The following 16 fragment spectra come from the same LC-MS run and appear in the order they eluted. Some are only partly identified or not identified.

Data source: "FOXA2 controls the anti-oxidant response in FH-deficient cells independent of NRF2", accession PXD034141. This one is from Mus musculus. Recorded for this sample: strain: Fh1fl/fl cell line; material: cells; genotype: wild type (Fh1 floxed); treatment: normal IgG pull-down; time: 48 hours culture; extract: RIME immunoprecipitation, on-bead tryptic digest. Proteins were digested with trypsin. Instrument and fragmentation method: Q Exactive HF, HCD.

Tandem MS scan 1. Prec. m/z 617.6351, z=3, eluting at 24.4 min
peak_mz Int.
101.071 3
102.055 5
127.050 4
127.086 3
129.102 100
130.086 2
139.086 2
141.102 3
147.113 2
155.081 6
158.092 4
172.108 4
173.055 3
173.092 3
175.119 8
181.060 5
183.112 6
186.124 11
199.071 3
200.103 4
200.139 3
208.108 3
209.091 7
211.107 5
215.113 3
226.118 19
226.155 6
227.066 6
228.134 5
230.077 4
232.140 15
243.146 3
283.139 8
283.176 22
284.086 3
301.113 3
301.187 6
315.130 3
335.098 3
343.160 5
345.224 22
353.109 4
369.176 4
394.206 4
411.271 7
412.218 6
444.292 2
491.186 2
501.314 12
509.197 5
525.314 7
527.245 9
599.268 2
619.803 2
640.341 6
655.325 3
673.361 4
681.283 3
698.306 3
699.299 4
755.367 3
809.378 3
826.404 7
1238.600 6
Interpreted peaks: 101.071 imm(Q) | 102.055 imm(E) | 129.102 y1-H2O | 130.086 y1-NH3 | 147.113 y1 | 186.124 y2-H2O | 200.139 a2 | 211.107 b2-NH3 | 228.134 b2 | 283.176 y3-H2O | 301.187 y3 | 343.160 b3 | 411.271 y4-H2O | 619.803 y11²⁺ | 640.341 y6 | 655.325 y12²⁺ | 755.367 y7 | 1238.600 y11
Plausible peptides: {"LNDAQAPKEEDN[Ammonia-loss]NKPGK": 0.20, "LNDAQAPKEEDNN[Ammonia-loss]KPGK": 0.15, "another sequence or form": 0.65}

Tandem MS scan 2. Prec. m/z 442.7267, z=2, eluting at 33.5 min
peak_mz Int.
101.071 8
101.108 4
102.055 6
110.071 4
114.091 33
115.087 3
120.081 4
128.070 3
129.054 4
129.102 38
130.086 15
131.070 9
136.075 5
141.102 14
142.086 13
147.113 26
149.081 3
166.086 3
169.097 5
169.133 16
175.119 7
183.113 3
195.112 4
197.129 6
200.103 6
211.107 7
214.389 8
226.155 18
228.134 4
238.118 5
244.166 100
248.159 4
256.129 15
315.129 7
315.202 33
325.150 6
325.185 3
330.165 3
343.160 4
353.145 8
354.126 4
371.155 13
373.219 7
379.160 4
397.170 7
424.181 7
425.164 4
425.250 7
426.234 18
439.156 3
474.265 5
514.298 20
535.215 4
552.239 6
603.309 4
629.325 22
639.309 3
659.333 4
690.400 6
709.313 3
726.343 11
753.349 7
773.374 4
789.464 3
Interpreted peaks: 101.071 imm(Q) | 101.108 imm(K) | 114.091 a1 | 129.102 y1-H2O | 130.086 y1-NH3 | 141.102 int AP-CO | 142.086 b1 | 147.113 y1 | 169.097 int AP | 200.103 int AQ | 226.155 y2-H2O | 228.134 a2 | 238.118 b2-H2O | 244.166 y2 | 256.129 b2 | 315.129 int DAQ | 315.202 y3 | 343.160 a3 | 353.145 b3-H2O | 354.126 b3-NH3 | 371.155 b3 | 424.181 b4-H2O | 425.164 b4-NH3 | 425.250 y4-H2O | 426.234 y4-NH3 | 514.298 y5 | 552.239 b5-H2O | 629.325 y6 | 726.343 y7-NH3
Plausible peptides: {"[Formyl]-LNDAQAPK": 0.85, "another sequence or form": 0.15}
Explained intensity: 73%; Bond coverage: 6 of 7; From protein: Immunoglobulin G-binding protein A (spa, P38507)

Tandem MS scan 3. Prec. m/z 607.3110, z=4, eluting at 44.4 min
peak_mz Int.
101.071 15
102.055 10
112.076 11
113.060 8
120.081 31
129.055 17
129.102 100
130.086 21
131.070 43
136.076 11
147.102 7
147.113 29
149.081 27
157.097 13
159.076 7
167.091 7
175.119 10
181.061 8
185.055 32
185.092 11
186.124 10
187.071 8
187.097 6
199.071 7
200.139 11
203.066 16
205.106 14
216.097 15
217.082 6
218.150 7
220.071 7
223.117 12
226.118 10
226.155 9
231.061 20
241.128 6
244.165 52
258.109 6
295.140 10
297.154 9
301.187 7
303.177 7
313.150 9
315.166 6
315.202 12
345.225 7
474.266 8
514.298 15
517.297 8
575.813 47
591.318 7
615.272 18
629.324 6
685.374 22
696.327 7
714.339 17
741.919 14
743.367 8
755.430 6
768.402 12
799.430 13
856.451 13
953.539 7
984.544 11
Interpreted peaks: 101.071 imm(Q) | 102.055 imm(E) | 129.102 y1-H2O | 130.086 y1-NH3 | 147.113 y1 | 203.066 a2 | 226.155 y2-H2O | 231.061 b2 | 244.165 y2 | 295.140 int PSQ-H2O | 297.154 int QAP | 313.150 int PSQ | 315.166 y6²⁺ | 315.202 y3 | 514.298 y5 | 629.324 y6 | 743.367 y7 | 856.451 y8 | 984.544 y9
Plausible peptides: {"DDPSQSAN[Deamidated]LLAEAKKLNDAQAPK as its M+1 isotope": 0.70, "DDPSQ[Deamidated]SANLLAEAKKLNDAQAPK as its M+1 isotope": 0.20}
From protein: Immunoglobulin G-binding protein A (spa, P38507)

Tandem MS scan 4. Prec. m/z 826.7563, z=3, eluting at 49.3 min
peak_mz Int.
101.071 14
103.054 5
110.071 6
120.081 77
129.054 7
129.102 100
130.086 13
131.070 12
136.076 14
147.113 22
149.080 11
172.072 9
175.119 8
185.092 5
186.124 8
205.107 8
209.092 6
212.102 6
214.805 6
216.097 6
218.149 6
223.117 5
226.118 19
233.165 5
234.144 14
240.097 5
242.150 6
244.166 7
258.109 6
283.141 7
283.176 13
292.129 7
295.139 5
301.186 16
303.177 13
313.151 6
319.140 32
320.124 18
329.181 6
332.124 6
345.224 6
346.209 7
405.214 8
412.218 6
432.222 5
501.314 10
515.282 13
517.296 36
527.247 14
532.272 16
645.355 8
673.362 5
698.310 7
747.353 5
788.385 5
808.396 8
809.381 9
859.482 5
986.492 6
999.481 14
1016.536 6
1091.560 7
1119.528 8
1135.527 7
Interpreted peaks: 101.071 imm(Q) | 120.081 imm(F) | 129.102 y1-H2O | 130.086 y1-NH3 | 147.113 y1 | 172.072 b2 | 240.097 int GEA-H2O | 258.109 int GEA | 295.139 int PSQ-H2O | 313.151 int PSQ | 319.140 b3 | 329.181 int IQS | 432.222 b4 | 515.282 y5-NH3 | 859.482 y8 | 986.492 b9-NH3
Plausible peptides: {"NGFIQSLKDDPSQSTN[Deamidated]VLGEAKK as its M+1 isotope": 0.40, "NGFIQ[Deamidated]SLKDDPSQSTNVLGEAKK as its M+1 isotope": 0.15, "another sequence or form": 0.45}

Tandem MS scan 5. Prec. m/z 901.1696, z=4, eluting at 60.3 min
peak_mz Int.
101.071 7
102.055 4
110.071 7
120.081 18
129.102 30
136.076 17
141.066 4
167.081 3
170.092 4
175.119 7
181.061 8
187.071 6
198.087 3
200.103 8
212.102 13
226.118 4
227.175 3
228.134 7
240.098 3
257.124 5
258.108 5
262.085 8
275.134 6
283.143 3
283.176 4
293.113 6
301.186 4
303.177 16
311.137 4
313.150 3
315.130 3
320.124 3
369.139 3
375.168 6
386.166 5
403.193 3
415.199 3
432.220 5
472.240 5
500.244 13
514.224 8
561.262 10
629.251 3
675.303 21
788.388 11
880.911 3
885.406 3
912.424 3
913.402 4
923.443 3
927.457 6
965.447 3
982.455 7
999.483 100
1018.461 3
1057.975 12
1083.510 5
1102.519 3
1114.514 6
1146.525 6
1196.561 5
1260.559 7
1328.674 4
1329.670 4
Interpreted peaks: 101.071 imm(Q) | 102.055 imm(E) | 120.081 imm(F) | 136.076 imm(Y) | 175.119 y1 | 187.071 b2 | 200.103 int AQ | 212.102 int PN | 227.175 int IL | 228.134 int LN | 240.098 b3-H2O | 257.124 int QQ | 258.108 b3 | 262.085 int NM[Oxidation] | 283.143 int FY-CO | 293.113 int YE | 303.177 y2 | 311.137 int FY | 315.130 int DAQ | 369.139 b4-NH3 | 375.168 int LNM[Oxidation] | 386.166 b4 | 432.220 y3 | 500.244 y8²⁺ | 514.224 b5 | 561.262 y4 | 629.251 b6 | 675.303 y5 | 788.388 y6 | 880.911 y14-H2O²⁺ | 885.406 y7-NH3 | 982.455 y8-NH3 | 999.483 y8 | 1018.461 b9 | 1057.975 b18²⁺ | 1114.514 b19²⁺ | 1146.525 y9 | 1196.561 y10-CH4SO | 1260.559 y10
Plausible peptides: {"ADAQQN[Deamidated]KFNKDQQSAFYEILNM[Oxidation]PNLNEEQR as its M+1 isotope": 0.85, "another sequence or form": 0.15}
Explained intensity: 75%; Bond coverage: 17 of 29; From protein: Immunoglobulin G-binding protein A (spa, P38507)

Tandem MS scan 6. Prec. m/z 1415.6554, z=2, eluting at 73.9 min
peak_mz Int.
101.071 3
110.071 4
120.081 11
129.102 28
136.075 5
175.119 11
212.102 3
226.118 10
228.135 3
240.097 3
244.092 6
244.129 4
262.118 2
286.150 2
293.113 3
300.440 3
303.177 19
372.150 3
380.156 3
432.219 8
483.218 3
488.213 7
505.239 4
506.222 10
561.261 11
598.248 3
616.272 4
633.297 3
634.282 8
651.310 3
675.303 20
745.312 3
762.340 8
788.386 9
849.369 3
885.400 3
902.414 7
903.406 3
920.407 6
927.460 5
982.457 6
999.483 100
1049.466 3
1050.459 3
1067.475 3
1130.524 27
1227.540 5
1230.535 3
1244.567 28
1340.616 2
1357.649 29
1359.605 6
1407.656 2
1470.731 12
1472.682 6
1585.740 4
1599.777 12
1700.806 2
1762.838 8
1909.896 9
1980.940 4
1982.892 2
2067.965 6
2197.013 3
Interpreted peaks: 101.071 imm(Q) | 120.081 imm(F) | 136.075 imm(Y) | 175.119 y1 | 212.102 int PN | 228.135 int LN | 244.092 int DQ | 244.129 int KD | 262.118 b2 | 286.150 y2-NH3 | 293.113 int YE | 303.177 y2 | 432.219 y3 | 488.213 b4-NH3 | 505.239 b4 | 561.261 y4 | 616.272 b5-NH3 | 633.297 b5 | 675.303 y5 | 745.312 b6-NH3 | 762.340 b6 | 788.386 y6 | 849.369 b7 | 885.400 y7-NH3 | 920.407 b8 | 982.457 y8-NH3 | 999.483 y8 | 1049.466 b9-H2O | 1067.475 b9 | 1130.524 y9 | 1227.540 y10-NH3 | 1230.535 b10 | 1244.567 y10 | 1340.616 y11-NH3 | 1357.649 y11 | 1470.731 y12 | 1585.740 b13 | 1599.777 y13 | 1762.838 y14 | 1909.896 y15 | 1980.940 y16 | 2067.965 y17 | 2197.013 y18
Plausible peptides: {"FNKDQQ[Deamidated]SAFYEILNMPNLNEEQR as its M+1 isotope": 0.70, "FNKDQ[Deamidated]QSAFYEILNMPNLNEEQR as its M+1 isotope": 0.20}
From protein: Immunoglobulin G-binding protein A (spa, P38507)

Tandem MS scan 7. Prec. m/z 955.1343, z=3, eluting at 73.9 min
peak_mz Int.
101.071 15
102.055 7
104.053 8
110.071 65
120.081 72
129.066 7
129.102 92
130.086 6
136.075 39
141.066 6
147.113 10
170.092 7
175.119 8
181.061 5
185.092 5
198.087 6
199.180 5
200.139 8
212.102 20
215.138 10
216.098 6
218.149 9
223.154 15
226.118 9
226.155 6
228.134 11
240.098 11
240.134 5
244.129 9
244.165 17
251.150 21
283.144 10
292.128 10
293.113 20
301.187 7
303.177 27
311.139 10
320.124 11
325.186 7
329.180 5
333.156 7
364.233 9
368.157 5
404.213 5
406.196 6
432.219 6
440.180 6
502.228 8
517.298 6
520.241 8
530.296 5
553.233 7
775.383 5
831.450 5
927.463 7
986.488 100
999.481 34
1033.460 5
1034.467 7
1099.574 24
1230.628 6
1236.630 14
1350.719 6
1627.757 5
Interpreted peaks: 101.071 imm(Q) | 102.055 imm(E) | 110.071 imm(H) | 120.081 imm(F) | 136.075 imm(Y) | 175.119 y1 | 200.139 int NL-CO | 212.102 int PN | 215.138 int LT | 223.154 int LH-CO | 228.134 int NL | 244.129 int N[Deamidated]K | 251.150 int LH | 283.144 int FY-CO | 293.113 int YE | 303.177 y2 | 311.139 int FY | 325.186 int LPN | 329.180 int NLT | 364.233 int ILH | 406.196 int YEI | 432.219 y3 | 440.180 int FYE | 502.228 b4-H2O | 520.241 b4 | 986.488 y8 | 1099.574 y9 | 1236.630 y10 | 1627.757 b13
Plausible peptides: {"FN[Deamidated]KEQQN[Deamidated]AFYEILHLPNLTEEQR": 0.50, "FN[Deamidated]KEQQ[Deamidated]NAFYEILHLPNLTEEQR": 0.20, "FN[Deamidated]KEQ[Deamidated]QNAFYEILHLPNLTEEQR": 0.15, "another sequence or form": 0.15}

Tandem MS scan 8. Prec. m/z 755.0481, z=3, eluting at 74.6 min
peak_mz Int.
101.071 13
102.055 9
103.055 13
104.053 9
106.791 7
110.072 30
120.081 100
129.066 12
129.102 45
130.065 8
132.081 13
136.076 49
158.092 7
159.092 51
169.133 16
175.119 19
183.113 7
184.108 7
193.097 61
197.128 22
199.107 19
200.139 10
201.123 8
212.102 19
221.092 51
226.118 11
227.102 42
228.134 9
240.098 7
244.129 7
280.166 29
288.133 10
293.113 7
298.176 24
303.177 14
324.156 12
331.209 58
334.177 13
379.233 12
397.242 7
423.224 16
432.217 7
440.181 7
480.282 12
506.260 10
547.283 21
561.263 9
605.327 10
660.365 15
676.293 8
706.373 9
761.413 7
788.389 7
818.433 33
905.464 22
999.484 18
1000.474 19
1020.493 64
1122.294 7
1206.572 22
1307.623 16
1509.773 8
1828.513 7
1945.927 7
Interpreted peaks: 102.055 imm(E) | 136.076 imm(Y) | 158.092 y1-NH3 | 159.092 imm(W) | 169.133 int PV-CO | 175.119 y1 | 183.113 int VT-H2O | 193.097 a2 | 197.128 int PV | 199.107 int PE-CO | 201.123 int VT | 221.092 b2 | 227.102 int PE | 280.166 int PVT-H2O | 288.133 int TW | 298.176 int PVT | 324.156 int PEP | 331.209 y3 | 334.177 b3 | 397.242 int PVTV | 423.224 int PEPV | 547.283 y5 | 660.365 y6 | 761.413 y7 | 818.433 y8 | 905.464 y9 | 1020.493 y10 | 1206.572 y11 | 1307.623 y12
Plausible peptides: {"GYLPEPVTVTWN[Deamidated]SGTLTN[Deamidated]GVR": 0.99}
Explained intensity: 59%; Bond coverage: 12 of 20

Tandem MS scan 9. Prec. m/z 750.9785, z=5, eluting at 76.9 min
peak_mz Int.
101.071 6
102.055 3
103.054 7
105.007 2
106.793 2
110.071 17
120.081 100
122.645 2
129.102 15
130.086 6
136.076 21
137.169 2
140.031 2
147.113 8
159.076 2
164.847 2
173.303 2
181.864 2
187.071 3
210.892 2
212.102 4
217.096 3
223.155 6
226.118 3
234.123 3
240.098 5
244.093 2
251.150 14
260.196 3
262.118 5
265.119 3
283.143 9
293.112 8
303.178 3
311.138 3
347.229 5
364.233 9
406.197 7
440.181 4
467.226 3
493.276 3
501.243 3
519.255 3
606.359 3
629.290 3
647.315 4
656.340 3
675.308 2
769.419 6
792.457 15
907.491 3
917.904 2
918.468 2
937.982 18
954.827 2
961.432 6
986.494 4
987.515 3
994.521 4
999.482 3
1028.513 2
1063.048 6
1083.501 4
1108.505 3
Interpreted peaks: 101.071 imm(Q) | 102.055 imm(E) | 110.071 imm(H) | 120.081 imm(F) | 129.102 y1-H2O | 130.086 y1-NH3 | 136.076 imm(Y) | 147.113 y1 | 159.076 int N[Deamidated]A-CO | 187.071 int N[Deamidated]A | 212.102 int PN | 223.155 int LH-CO | 234.123 a2 | 244.093 int QN[Deamidated] | 251.150 int LH | 260.196 y2 | 262.118 b2 | 265.119 int YE-CO | 283.143 int FY-CO | 293.112 int YE | 311.138 int FY | 347.229 y3 | 364.233 int ILH | 406.197 int YEI | 440.181 int FYE | 493.276 int EILH | 501.243 b4-H2O | 519.255 b4 | 647.315 b5 | 792.457 y7 | 907.491 y8 | 937.982 y16²⁺ | 961.432 b8 | 994.521 y17²⁺ | 1063.048 y18²⁺ | 1108.505 b9
Plausible peptides: {"FNKEQQN[Deamidated]AFYEILHLPNLTEEQRN[Deamidated]GFIQSLK": 0.60, "FNKEQQ[Deamidated]NAFYEILHLPNLTEEQRN[Deamidated]GFIQSLK": 0.20, "another sequence or form": 0.20}

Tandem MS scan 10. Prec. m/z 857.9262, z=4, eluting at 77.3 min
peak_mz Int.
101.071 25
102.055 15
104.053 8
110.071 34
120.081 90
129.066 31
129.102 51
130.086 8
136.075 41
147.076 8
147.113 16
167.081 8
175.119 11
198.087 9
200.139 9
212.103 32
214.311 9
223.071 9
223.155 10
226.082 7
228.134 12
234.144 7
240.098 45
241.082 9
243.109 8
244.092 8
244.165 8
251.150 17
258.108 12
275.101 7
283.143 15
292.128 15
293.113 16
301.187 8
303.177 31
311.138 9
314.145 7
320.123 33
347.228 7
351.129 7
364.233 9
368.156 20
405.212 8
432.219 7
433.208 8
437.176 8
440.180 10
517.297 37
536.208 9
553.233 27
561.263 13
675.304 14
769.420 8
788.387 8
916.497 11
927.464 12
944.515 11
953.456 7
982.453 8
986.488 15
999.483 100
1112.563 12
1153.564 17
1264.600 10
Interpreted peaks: no assignments
Plausible peptides: no confident match

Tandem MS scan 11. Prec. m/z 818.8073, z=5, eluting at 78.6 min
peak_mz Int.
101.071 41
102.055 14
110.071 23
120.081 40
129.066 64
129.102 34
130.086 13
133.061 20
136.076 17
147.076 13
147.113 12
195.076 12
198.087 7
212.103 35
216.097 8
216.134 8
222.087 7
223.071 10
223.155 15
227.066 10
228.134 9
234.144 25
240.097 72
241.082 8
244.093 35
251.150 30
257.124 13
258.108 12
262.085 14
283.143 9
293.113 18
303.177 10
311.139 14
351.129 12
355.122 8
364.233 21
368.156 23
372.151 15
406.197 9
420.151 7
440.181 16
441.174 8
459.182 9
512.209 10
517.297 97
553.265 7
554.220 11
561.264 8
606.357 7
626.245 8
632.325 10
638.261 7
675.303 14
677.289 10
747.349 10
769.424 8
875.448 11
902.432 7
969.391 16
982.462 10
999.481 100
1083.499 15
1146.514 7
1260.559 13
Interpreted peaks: 101.071 imm(Q) | 102.055 a1 | 110.071 imm(H) | 120.081 imm(F) | 129.102 y1-H2O | 130.086 y1-NH3 | 136.076 imm(Y) | 147.113 y1 | 216.134 y2-H2O | 234.144 y2 | 240.097 b2-H2O | 241.082 b2-NH3 | 258.108 b2 | 364.233 int ILH | 368.156 b3-H2O | 406.197 int YEI | 440.181 int FYE | 517.297 y5 | 553.265 int FYEI | 554.220 b5-NH3 | 632.325 y6 | 747.349 y7 | 875.448 y8
Plausible peptides: {"EQQNAFYEILHLPNLTEEQRN[Deamidated]GFIQSLKDDPSVSK as its M+1 isotope": 0.20, "EQQN[Deamidated]AFYEILHLPNLTEEQRN[Deamidated]GFIQSLKDDPSVSK": 0.20, "EQQNAFYEILHLPN[Deamidated]LTEEQRN[Deamidated]GFIQSLKDDPSVSK": 0.05, "another sequence or form": 0.55}

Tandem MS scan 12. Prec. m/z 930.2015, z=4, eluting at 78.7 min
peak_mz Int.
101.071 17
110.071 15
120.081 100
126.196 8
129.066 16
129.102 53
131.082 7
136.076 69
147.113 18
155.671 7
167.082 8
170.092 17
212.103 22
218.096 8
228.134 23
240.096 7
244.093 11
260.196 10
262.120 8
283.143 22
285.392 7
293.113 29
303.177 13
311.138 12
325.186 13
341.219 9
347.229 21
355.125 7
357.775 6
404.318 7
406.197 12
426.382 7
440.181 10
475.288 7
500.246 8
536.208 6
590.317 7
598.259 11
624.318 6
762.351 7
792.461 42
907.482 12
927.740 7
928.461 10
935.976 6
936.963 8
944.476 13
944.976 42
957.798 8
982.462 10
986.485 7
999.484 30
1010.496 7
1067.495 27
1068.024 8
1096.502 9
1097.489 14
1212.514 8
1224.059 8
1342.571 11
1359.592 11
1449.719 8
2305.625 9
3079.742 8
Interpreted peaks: 101.071 imm(Q) | 120.081 imm(F) | 129.102 y1-H2O | 136.076 imm(Y) | 147.113 y1 | 260.196 y2 | 262.120 b2 | 325.186 int PNL | 341.219 int ILN | 347.229 y3 | 406.197 int YEI | 440.181 int FYE | 475.288 y4 | 762.351 b6 | 792.461 y7 | 907.482 y8 | 935.976 y16-NH3²⁺ | 944.476 y16²⁺ | 1067.495 b9 | 1212.514 b10-H2O | 1342.571 b11-NH3 | 1359.592 b11 | 1449.719 y12
Plausible peptides: {"FNKDQ[Deamidated]QSAFYEILNMPNLNEEQRN[Deamidated]GFIQSLK": 0.35, "FNKDQQ[Deamidated]SAFYEILNMPNLNEEQRN[Deamidated]GFIQSLK": 0.35, "FN[Deamidated]KDQQSAFYEILNMPNLNEEQRN[Deamidated]GFIQSLK": 0.10, "another sequence or form": 0.20}

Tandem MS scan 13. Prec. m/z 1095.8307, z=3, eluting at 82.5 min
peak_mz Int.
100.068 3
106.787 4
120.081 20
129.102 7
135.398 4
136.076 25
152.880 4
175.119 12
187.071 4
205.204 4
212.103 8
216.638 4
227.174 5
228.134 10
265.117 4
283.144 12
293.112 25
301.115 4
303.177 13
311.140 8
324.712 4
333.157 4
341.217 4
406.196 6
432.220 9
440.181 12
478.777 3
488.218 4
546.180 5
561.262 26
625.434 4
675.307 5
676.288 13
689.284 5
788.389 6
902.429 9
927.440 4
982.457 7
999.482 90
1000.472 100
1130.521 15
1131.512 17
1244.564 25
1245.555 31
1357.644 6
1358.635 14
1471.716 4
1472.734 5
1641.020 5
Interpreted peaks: 120.081 imm(F) | 136.076 imm(Y) | 175.119 y1 | 187.071 b2 | 212.103 int PN | 227.174 int IL | 228.134 int NL | 265.117 int YE-CO | 283.144 int FY-CO | 293.112 int YE | 301.115 b3 | 303.177 y2 | 311.140 int FY | 333.157 int NAF | 406.196 int YEI | 432.220 y3 | 440.181 int FYE | 546.180 b5-NH3 | 561.262 y4 | 675.307 y5 | 788.389 y6 | 902.429 y7 | 982.457 y8-NH3 | 999.482 y8 | 1130.521 y9 | 1245.555 y10 | 1358.635 y11 | 1471.716 y12
Plausible peptides: {"ADNN[Deamidated]FNKEQQNAFYEILN[Deamidated]MPNLNEEQR": 0.20, "ADNNFNKEQQN[Deamidated]AFYEILN[Deamidated]MPNLNEEQR": 0.15, "ADNNFNKEQQNAFYEILN[Deamidated]MPNLNEEQR as its M+1 isotope": 0.15, "ADNNFN[Deamidated]KEQQNAFYEILN[Deamidated]MPNLNEEQR": 0.15, "another sequence or form": 0.35}

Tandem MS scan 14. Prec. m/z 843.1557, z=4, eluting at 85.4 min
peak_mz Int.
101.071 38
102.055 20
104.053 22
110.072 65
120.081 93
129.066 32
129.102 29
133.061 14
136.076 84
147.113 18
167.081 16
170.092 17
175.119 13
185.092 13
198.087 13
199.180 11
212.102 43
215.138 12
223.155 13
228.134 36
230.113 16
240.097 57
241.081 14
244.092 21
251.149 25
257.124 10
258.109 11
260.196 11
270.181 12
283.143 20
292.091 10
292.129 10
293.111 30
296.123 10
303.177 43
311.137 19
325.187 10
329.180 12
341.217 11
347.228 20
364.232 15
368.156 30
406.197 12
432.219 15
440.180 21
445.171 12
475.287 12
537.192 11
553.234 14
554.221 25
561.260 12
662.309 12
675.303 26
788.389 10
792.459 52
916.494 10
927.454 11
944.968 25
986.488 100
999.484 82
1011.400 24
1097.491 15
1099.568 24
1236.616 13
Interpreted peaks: 101.071 imm(Q) | 102.055 a1 | 104.053 imm(M) | 120.081 imm(F) | 129.102 y1-H2O | 136.076 imm(Y) | 147.113 y1 | 230.113 a2 | 240.097 b2-H2O | 241.081 b2-NH3 | 258.109 b2 | 260.196 y2 | 329.180 int IQS | 341.217 int ILN | 347.228 y3 | 368.156 b3-H2O | 406.197 int YEI | 440.180 int FYE | 475.287 y4 | 553.234 b5-H2O | 554.221 b5-NH3 | 792.459 y7 | 944.968 y16²⁺
Plausible peptides: {"EQQNAFYEILNMPN[Deamidated]LNEEQRN[Deamidated]GFIQSLK": 0.30, "EQQNAFYEILNMPNLN[Deamidated]EEQRN[Deamidated]GFIQSLK": 0.30, "EQQNAFYEILNMPNLNEEQ[Deamidated]RN[Deamidated]GFIQSLK": 0.15, "another sequence or form": 0.25}

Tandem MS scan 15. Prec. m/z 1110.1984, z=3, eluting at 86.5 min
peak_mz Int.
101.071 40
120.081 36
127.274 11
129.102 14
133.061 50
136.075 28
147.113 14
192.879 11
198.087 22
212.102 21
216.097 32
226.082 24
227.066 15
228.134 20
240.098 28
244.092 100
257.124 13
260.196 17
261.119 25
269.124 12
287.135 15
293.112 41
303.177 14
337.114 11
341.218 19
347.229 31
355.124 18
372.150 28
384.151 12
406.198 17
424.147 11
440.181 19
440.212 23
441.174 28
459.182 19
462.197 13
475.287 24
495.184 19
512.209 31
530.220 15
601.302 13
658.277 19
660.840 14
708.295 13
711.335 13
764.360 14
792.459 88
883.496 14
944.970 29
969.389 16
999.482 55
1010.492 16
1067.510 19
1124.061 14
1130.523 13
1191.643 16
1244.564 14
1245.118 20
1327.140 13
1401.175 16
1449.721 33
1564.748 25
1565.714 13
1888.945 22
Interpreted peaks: 101.071 imm(Q) | 120.081 imm(F) | 129.102 y1-H2O | 136.075 imm(Y) | 147.113 y1 | 212.102 int PN | 216.097 a2 | 226.082 b2-H2O | 227.066 b2-NH3 | 228.134 int LN | 244.092 b2 | 257.124 int QQ | 260.196 y2 | 269.124 int QSA-H2O | 287.135 int QSA | 293.112 int YE | 341.218 int ILN | 347.229 y3 | 355.124 b3-NH3 | 372.150 b3 | 406.198 int YEI | 440.181 int FYE | 440.212 int PNLN[Deamidated] | 441.174 b4-H2O | 459.182 b4 | 475.287 y4 | 512.209 b5-H2O | 530.220 b5 | 660.840 y11²⁺ | 792.459 y7 | 944.970 y16²⁺ | 969.389 b8 | 1010.492 y17²⁺ | 1067.510 y18²⁺ | 1124.061 y19²⁺ | 1191.643 y10 | 1245.118 y21²⁺ | 1449.721 y12 | 1564.748 y13 | 1888.945 y16
Plausible peptides: {"DQQSAFYEILNMPNLN[Deamidated]EEQRN[Deamidated]GFIQSLK": 0.90, "DQQSAFYEILNMPN[Deamidated]LNEEQRN[Deamidated]GFIQSLK": 0.05}
Explained intensity: 70%; Bond coverage: 19 of 27; From protein: Immunoglobulin G-binding protein A (spa, P38507)

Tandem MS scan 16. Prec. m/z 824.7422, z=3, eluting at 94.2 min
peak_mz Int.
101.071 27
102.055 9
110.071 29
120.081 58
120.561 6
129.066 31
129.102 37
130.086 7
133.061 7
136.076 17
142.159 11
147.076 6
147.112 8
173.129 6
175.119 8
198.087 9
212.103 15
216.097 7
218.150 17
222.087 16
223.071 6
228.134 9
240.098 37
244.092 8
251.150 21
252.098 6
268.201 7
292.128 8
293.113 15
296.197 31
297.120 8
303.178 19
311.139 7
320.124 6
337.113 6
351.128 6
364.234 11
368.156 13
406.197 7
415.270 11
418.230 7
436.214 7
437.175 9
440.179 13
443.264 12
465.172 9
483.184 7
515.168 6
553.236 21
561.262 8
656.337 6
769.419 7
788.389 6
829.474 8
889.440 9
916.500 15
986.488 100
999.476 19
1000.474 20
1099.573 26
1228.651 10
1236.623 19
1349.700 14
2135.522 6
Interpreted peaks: 101.071 imm(Q) | 102.055 a1 | 110.071 imm(H) | 120.081 imm(F) | 136.076 imm(Y) | 175.119 y1 | 212.103 int PN | 228.134 int NL | 240.098 b2-H2O | 251.150 int LH | 293.113 int YE | 303.178 y2 | 311.139 int FY | 364.234 int ILH | 368.156 b3-H2O | 406.197 int YEI | 436.214 y7-H2O²⁺ | 440.179 int FYE | 483.184 b4-NH3 | 553.236 b5-H2O | 561.262 y4 | 889.440 y7 | 986.488 y8 | 1099.573 y9 | 1236.623 y10
Plausible peptides: {"EQQNAFYEILHLPNLTEEQR": 0.80, "EQQNAFYEILHLPTLNEEQR": 0.10}